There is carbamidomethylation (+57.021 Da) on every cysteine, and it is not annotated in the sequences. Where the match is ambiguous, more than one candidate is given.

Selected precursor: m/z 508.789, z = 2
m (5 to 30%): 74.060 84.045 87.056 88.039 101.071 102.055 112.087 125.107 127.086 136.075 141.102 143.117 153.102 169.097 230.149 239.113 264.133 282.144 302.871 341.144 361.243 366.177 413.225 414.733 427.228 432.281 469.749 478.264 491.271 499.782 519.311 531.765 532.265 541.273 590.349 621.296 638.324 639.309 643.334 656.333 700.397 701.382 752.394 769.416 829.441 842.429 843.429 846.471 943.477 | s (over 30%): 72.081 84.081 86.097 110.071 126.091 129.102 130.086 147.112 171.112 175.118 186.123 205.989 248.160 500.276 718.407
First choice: (+42.01)-KQQASAITK (strong)
Molecular formula: C43H77N13O15 | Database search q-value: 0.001 | Species: Mus musculus
Matched peaks: 84.081 -> imm K-NH3 | 248.160 -> y2 | 129.102 -> y1-H2O | 86.097 -> imm L/I | 171.112 -> b1 | 147.112 -> y1 | 718.407 -> y7 | 500.276 -> p-NH3²⁺ | 130.086 -> y1-NH3 | 84.045 -> imm Q-NH3 | 74.060 -> imm T | 590.349 -> y6 | 143.117 -> a1 | 701.382 -> y7-NH3 | 846.471 -> y8 | 230.149 -> y2-H2O | 639.309 -> b6-NH3 | 829.441 -> y8-NH3 | 101.071 -> imm Q | 656.333 -> b6 | 414.733 -> y8-H2O²⁺ | 519.311 -> y5 | 752.394 -> b7-NH3 | 638.324 -> b6-H2O | 282.144 -> b2-NH3 | 499.782 -> p-H2O²⁺ | 700.397 -> y7-H2O | 361.243 -> y3 | 427.228 -> b3 | 769.416 -> b7 | 432.281 -> y4

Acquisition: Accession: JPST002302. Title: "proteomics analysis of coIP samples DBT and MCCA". The biological source of the sample is Mus musculus. Sample details: genotype: wild type; treatment: anti-MCCA antibody pull-down. Proteins were cut into peptides with trypsin. The spectra come from Q Exactive, and fragmentation was by HCD.